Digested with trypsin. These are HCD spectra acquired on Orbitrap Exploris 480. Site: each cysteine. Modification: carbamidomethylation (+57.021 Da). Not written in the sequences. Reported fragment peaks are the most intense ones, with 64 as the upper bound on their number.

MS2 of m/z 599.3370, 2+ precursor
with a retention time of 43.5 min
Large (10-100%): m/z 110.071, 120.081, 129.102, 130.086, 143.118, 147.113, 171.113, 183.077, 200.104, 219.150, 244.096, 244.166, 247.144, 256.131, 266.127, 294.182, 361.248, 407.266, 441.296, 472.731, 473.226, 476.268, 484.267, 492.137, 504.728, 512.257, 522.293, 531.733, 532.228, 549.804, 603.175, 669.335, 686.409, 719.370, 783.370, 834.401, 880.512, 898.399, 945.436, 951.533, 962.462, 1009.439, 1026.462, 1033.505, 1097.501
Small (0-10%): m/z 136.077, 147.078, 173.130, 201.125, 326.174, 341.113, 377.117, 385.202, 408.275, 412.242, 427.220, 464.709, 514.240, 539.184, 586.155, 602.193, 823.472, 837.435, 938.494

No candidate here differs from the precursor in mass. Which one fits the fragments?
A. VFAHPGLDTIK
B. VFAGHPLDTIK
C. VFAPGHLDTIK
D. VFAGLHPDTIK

Choose B, VFAGHPLDTIK.

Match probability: 0.99
Fragment annotation: y6+ at 686.409 | y1+ at 147.113 | imm(F) at 120.081 | y1-H2O+ at 129.102 | y1-NH3+ at 130.086 | a2+ at 219.150 | y9+ at 951.533 | imm(H) at 110.071 | b2+ at 247.144 | y10++ at 549.804 | y4+ at 476.268 | a5+ at 484.267 | b5+ at 512.257 | internal AGH at 266.127 | y3+ at 361.248 | b9+ at 938.494 | b8+ at 837.435 | y7+ at 823.472 | internal PLD at 326.174 | internal PLDT at 427.220 | y7++ at 412.242